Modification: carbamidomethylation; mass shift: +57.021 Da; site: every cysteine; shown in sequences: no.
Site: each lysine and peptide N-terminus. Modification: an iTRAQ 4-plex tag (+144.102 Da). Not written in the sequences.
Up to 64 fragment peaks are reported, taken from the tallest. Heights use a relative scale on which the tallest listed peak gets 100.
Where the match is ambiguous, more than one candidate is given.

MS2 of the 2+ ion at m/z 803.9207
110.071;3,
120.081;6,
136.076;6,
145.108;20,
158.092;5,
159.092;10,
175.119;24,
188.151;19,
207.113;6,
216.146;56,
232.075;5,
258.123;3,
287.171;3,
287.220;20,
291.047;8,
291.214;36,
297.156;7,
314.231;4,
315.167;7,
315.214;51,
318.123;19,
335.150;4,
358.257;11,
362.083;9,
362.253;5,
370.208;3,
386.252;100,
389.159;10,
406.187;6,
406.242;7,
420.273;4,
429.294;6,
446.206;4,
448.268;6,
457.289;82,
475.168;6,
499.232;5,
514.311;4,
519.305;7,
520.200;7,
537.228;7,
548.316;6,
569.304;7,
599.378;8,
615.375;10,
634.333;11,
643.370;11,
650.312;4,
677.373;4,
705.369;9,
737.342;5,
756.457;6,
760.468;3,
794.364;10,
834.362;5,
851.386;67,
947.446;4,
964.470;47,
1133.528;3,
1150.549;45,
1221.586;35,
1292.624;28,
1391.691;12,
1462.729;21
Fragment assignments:
| m/z | ion |
|---|---|
| 175.119 | y1 |
| 335.150 | y2 |
| 406.187 | y3 |
| 537.228 | y4 |
| 650.312 | y5 |
| 737.342 | y6 |
| 794.364 | y7 |
| 851.386 | y8 |
| 964.470 | y9 |
| 1150.549 | y10 |
| 1221.586 | y11 |
| 1292.624 | y12 |
| 1391.691 | y13 |
| 216.146 | b1 |
| 315.214 | b2 |
| 386.252 | b3 |
| 457.289 | b4 |
| 643.370 | b5 |
| 756.457 | b6 |
| 158.092 | y1-NH3 |
| 318.123 | y2-NH3 |
| 389.159 | y3-NH3 |
| 520.200 | y4-NH3 |
| 834.362 | y8-NH3 |
| 947.446 | y9-NH3 |
| 1133.528 | y10-NH3 |
| 188.151 | a1 |
| 287.220 | a2 |
| 358.257 | a3 |
| 429.294 | a4 |
| 615.375 | a5 |
| 232.075 | int AC |
| 258.123 | int AW |
| 315.167 | int LGGS |
| 159.092 | immonium W |
| 145.108 | whole tag |
Proposed sequence: AVAAWLGGSIMACR
Assignment confidence: almost certain
Elemental formula: C67[13C]3H115N20[15N]O18S2; Calculated monoisotopic mass: 1605.8241 Da; Mass error: +1.7 ppm; Matched intensity: 79%; Backbone bonds with an ion: 13 of 13; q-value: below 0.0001; Source protein: Actin-like 11 (Actl11, Q9D5V1); Residues: 1168-1181; Protein's organism: Mus musculus; Measured neutral mass: 1605.827 Da; Order not fixed by the main ion series: none

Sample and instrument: The specimen is from Mus musculus. Digest: trypsin. Spectra were acquired on Q Exactive.